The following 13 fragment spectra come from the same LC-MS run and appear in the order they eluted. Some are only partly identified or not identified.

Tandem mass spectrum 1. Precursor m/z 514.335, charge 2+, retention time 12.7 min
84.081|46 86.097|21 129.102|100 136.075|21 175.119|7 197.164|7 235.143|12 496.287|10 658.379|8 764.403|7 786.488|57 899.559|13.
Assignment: KIKSILP[Oxidation]GR
Posterior probability: 70%
Competing matches: none
Annotation:
mz,ion
84.081,imm. K-NH3
86.097,imm. L/I
175.119,y1
658.379,y6
786.488,y7
899.559,y8

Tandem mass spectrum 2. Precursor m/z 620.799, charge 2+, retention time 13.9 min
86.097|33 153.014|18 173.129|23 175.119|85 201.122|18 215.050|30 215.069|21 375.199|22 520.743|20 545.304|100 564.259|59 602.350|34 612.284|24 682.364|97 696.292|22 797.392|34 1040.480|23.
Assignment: LSNEN[Deamidated]HGIAQ[Deamidated]R
Posterior probability: 98%
Competing matches: none
Formula: C50H81N17O20; Intensity explained: 85%; Backbone bonds with an ion: 7 of 10; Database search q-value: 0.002
Annotation:
mz,ion
86.097,imm. L/I
173.129,a2
175.119,y1
201.122,b2
375.199,y3
520.743,y9²⁺
545.304,y5
564.259,y10²⁺
612.284,parent-NH3²⁺
682.364,y6
696.292,b6
797.392,y7
1040.480,y9

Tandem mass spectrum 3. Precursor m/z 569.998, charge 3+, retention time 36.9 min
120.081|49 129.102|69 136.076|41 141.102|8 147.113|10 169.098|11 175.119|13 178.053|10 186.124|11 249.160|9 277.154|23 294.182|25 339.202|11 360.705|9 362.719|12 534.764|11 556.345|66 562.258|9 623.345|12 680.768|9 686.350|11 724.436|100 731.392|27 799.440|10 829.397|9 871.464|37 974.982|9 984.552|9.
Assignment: GKPKDPTFIPAPIQAK
Posterior probability: 90%
Competing matches: none
Formula: C80H130N20O21; Intensity explained: 65%; Backbone bonds with an ion: 6 of 15; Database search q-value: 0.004
Annotation:
mz,ion
120.081,imm. F
129.102,y1-H2O
147.113,y1
169.098,b2-NH3
186.124,b2
339.202,int PIQ
362.719,y7²⁺
556.345,y5
623.345,b6
686.350,int PKDPTF
724.436,y7
871.464,b8
984.552,b9

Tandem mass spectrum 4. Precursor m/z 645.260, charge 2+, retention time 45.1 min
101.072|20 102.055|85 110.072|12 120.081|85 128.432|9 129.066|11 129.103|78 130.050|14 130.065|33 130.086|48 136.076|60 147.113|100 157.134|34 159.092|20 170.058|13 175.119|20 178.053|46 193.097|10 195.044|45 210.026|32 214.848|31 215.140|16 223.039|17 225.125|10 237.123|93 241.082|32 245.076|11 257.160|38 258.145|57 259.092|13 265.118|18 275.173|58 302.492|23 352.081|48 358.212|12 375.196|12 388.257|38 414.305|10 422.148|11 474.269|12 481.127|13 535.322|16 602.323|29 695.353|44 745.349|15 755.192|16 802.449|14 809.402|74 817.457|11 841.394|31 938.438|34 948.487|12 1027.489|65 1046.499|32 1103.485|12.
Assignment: C[Trioxidation]AEENC[Carbamidomethyl]FIQK
Posterior probability: 85%
Competing matches: none
Formula: C51H80N14O21S2; Intensity explained: 53%; Backbone bonds with an ion: 8 of 9; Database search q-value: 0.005
Annotation:
mz,ion
101.072,imm. Q
102.055,imm. E
120.081,imm. F
129.103,y1-H2O
130.086,y1-NH3
147.113,y1
195.044,a2
223.039,b2
257.160,y2-H2O
258.145,y2-NH3
275.173,y2
352.081,b3
388.257,y3
422.148,int NC[Carbamidomethyl]F
481.127,b4
535.322,y4
695.353,y5
755.192,b6
809.402,y6
938.438,y7

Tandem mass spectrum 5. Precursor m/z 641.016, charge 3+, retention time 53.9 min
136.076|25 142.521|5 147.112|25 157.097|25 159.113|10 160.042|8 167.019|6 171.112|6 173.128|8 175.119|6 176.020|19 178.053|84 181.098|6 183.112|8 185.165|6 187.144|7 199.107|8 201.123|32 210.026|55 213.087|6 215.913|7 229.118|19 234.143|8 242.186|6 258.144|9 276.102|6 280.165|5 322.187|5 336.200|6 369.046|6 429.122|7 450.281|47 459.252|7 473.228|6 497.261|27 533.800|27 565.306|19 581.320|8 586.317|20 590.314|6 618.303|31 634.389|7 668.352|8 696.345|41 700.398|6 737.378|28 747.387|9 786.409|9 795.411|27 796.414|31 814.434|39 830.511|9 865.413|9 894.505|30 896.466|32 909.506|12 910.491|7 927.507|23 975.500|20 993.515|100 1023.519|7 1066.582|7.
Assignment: unknown

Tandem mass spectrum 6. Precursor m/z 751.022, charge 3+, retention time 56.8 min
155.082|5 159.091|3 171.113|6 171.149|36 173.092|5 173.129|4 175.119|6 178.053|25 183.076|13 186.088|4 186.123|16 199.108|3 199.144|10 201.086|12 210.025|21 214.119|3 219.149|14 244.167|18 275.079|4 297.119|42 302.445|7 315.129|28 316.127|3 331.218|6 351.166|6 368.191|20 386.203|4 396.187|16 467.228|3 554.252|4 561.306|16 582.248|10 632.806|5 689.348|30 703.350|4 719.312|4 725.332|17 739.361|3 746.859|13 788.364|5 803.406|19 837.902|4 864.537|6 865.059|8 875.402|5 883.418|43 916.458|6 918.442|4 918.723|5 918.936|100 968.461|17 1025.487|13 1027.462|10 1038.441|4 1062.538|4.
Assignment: EANVAC[Carbamidomethyl]LDLGFQQGADTQ[Deamidated]RR picked at isotope +1
Posterior probability: 90%
Competing matches: none
Formula: C92H148N30O34S; Intensity explained: 59%; Backbone bonds with an ion: 11 of 19
Annotation:
mz,ion
171.113,int VA
173.092,a2
175.119,y1
183.076,b2-H2O
186.088,int AN
186.123,int NV-CO
201.086,b2
214.119,int NV
297.119,b3-H2O
315.129,b3
331.218,y2
396.187,b4-H2O
467.228,b5-H2O
561.306,y4
632.806,y11²⁺
689.348,y12²⁺
746.859,y13²⁺
803.406,y14²⁺
883.418,y15²⁺
918.936,y16²⁺
968.461,y17²⁺
1025.487,y18²⁺

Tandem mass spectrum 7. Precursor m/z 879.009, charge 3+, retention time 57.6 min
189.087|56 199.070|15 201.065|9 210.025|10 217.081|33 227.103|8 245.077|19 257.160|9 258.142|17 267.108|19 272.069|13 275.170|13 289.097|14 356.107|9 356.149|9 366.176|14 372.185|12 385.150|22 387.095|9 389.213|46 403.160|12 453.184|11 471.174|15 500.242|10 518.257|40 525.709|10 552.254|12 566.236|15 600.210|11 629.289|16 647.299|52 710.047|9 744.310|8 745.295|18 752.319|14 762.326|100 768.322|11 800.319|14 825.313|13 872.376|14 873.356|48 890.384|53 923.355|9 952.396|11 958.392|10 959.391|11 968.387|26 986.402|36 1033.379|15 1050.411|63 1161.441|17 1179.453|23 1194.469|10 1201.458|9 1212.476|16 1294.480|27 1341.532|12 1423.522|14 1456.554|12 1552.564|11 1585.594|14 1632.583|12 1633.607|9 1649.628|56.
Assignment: DTWVEHW[Dioxidation]PEEDEC[Carbamidomethyl]QDEENQK
Posterior probability: 70%
Competing matches: none
Annotation:
mz,ion
189.087,a2
199.070,b2-H2O
217.081,b2
227.103,int PE
245.077,int ED
257.160,y2-H2O
258.142,y2-NH3
267.108,int EH
275.170,y2
289.097,int C[Carbamidomethyl]Q
366.176,int VEH
372.185,y3-NH3
385.150,b3-H2O
389.213,y3
403.160,b3
453.184,int HW[Dioxidation]P
471.174,int PEED
500.242,y4-H2O
518.257,y4
525.709,y8²⁺
552.254,int WVEH
600.210,int PEEDE
629.289,y5-H2O
647.299,y5
744.310,y6-H2O
745.295,y6-NH3
762.326,y6
768.322,b6
825.313,y13²⁺
872.376,y7-H2O
873.356,y7-NH3
890.384,y7
968.387,b7-H2O
986.402,b7
1033.379,y8-NH3
1050.411,y8
1161.441,y9-H2O
1179.453,y9
1194.469,b9-H2O
1201.458,y18-NH3²⁺
1294.480,y10
1341.532,b10
1423.522,y11
1456.554,b11
1552.564,y12
1585.594,b12
1632.583,y13-NH3
1649.628,y13

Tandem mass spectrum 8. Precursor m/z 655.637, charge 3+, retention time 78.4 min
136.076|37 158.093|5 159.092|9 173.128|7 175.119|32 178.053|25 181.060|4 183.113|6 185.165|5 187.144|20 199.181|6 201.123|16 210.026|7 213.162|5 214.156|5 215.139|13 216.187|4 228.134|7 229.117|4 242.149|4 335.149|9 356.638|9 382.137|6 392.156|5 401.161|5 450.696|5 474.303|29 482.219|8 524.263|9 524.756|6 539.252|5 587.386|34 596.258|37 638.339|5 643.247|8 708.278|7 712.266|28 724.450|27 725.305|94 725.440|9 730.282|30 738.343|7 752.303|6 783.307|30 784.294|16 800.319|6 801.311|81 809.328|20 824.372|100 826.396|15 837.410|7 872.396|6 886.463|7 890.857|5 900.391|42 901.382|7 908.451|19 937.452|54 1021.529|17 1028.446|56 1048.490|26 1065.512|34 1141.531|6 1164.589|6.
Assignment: HQ[Deamidated]DFNSAVQLVENFC[Carbamidomethyl]R
Posterior probability: 90%
Competing matches: HQDFN[Deamidated]SAVQLVENFC[Carbamidomethyl]R (confidence 5%)
Formula: C84H125N25O28S; Intensity explained: 69%; Backbone bonds with an ion: 12 of 15; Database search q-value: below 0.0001
Annotation for the leading candidate:
mz,ion
158.093,y1-NH3
175.119,y1
185.165,int LV-CO
201.123,int VE-CO
213.162,int LV
214.156,int QL-CO
228.134,int VQ
229.117,int VE
242.149,int QL
335.149,y2
356.638,b6-H2O²⁺
382.137,b3
392.156,b7-H2O²⁺
401.161,b7²⁺
450.696,b8²⁺
482.219,y3
524.263,y8-H2O²⁺
524.756,y8-NH3²⁺
596.258,y4
643.247,b5
708.278,y5-NH3
712.266,b6-H2O
725.305,y5
730.282,b6
783.307,b7-H2O
784.294,b7-NH3
801.311,b7
824.372,y6
872.396,a8
900.391,b8
937.452,y7
1028.446,b9
1048.490,y8-NH3
1065.512,y8
1141.531,b10
1164.589,y9

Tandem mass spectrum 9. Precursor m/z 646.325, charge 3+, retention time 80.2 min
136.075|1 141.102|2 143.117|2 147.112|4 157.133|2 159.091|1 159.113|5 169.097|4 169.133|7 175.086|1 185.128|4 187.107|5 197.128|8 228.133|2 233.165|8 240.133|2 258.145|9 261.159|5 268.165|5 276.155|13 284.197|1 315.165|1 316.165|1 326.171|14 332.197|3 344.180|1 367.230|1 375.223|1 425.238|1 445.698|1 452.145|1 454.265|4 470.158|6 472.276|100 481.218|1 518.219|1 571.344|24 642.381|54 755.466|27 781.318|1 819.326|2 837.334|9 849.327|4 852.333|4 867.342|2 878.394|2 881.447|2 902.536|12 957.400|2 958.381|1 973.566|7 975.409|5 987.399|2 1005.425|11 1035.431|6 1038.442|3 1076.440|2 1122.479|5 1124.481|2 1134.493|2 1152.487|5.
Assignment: unknown

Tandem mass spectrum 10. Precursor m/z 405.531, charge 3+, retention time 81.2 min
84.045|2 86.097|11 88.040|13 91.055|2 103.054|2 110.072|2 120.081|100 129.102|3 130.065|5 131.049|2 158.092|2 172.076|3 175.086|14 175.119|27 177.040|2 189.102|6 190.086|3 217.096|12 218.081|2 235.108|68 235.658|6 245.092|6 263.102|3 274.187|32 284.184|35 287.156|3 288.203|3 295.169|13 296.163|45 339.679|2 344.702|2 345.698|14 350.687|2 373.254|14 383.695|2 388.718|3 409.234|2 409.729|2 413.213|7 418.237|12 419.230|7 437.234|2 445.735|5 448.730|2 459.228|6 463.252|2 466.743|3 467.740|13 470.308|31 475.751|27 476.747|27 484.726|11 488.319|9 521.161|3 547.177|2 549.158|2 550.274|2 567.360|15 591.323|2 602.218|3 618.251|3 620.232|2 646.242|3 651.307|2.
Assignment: DFDFVPPVVR and an aluminium ion in place of three protons (+23.958 Da), position not fixed by the fragments
Posterior probability: 90%
Competing matches: none
Annotation:
mz,ion
88.040,a1
120.081,imm. F
158.092,y1-NH3
175.119,y1
235.108,a2
235.658,y4²⁺
245.092,b2-H2O
263.102,b2
274.187,y2
284.184,y5²⁺
373.254,y3
467.740,y8-H2O²⁺
470.308,y4
476.747,y8²⁺
521.161,a4
549.158,b4
550.274,y9²⁺
567.360,y5

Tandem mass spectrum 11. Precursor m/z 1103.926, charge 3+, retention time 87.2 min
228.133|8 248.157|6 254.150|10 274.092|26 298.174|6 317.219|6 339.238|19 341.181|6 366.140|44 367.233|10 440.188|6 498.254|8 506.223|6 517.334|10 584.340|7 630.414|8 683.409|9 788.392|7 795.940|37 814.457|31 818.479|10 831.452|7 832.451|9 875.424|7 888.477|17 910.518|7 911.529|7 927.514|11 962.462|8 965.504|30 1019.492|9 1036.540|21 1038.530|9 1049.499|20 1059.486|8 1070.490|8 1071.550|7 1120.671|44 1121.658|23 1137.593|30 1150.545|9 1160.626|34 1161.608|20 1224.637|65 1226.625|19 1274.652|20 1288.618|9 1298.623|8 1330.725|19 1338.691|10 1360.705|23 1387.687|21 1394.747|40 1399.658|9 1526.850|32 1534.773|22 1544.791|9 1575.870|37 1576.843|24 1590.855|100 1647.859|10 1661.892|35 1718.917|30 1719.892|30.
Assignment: VLKDQVNTFDNIFIAPVGISTAM[Oxidation]GMISLGLK picked at isotope +1
Posterior probability: 95%
Competing matches: none
Formula: C149H246N36O44S2; Intensity explained: 49%; Backbone bonds with an ion: 15 of 30; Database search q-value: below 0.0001
Annotation:
mz,ion
228.133,int QV
254.150,int PVG
317.219,y3
367.233,int PVGI
517.334,y5
584.340,b5
630.414,y6
683.409,b6
795.940,y16²⁺
818.479,y8
831.452,y17²⁺
965.504,y9
1036.540,y10
1137.593,y11
1160.626,y12-CH4SO
1224.637,y12
1274.652,b11
1394.747,y14
1526.850,y16-CH4SO
1534.773,b13
1590.855,y16
1647.859,b14
1661.892,y17
1718.917,b15

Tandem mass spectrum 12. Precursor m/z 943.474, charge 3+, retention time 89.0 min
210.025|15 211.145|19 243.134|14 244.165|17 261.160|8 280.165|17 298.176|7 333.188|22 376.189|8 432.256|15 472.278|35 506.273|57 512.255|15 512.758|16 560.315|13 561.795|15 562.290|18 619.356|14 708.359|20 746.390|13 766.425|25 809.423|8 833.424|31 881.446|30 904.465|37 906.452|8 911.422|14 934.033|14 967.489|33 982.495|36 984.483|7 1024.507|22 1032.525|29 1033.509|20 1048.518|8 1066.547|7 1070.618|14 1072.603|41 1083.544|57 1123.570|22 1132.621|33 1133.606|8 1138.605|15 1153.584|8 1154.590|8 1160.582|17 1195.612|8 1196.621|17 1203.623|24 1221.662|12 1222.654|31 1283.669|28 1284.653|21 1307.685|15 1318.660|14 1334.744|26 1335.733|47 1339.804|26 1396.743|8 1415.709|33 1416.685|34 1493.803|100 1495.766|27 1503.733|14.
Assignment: IDFLN[Deamidated]NYALFLSPSAQQASWQVSAR picked at isotope +1
Posterior probability: 45%
Competing matches: IDFLNN[Deamidated]YALFLSPSAQQASWQVSAR picked at isotope +1 (confidence 40%)
Annotation for the leading candidate:
mz,ion
333.188,y3
376.189,b3
432.256,y4
560.315,y5
708.359,y13²⁺
746.390,y6
833.424,y7
904.465,y8
1032.525,y9
1048.518,b9-NH3
1160.582,y10
1307.685,b11-H2O
1318.660,y12
1415.709,y13

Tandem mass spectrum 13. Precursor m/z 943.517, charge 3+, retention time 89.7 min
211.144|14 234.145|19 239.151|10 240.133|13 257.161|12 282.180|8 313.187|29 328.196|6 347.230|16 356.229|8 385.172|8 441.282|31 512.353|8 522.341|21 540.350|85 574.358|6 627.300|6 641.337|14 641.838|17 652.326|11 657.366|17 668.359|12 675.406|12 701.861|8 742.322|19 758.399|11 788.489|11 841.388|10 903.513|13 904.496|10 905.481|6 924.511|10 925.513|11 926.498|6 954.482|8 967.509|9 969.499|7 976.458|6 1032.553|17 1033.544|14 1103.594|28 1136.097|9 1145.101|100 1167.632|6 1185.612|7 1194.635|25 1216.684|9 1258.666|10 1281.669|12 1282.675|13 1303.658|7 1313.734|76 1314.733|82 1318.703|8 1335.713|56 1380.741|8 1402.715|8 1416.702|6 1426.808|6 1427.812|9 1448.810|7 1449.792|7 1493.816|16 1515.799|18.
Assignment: no reliable match

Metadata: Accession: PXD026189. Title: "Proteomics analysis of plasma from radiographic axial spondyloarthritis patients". Organism of origin: Homo sapiens. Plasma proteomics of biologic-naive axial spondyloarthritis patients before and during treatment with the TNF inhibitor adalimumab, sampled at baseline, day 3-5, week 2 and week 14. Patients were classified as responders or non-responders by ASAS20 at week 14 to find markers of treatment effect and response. Sample conditions: material: depleted plasma; treatment: adalimumab; clinical group: axial spondyloarthritis, responder. The digestion used trypsin. MS instrument: Q Exactive HF.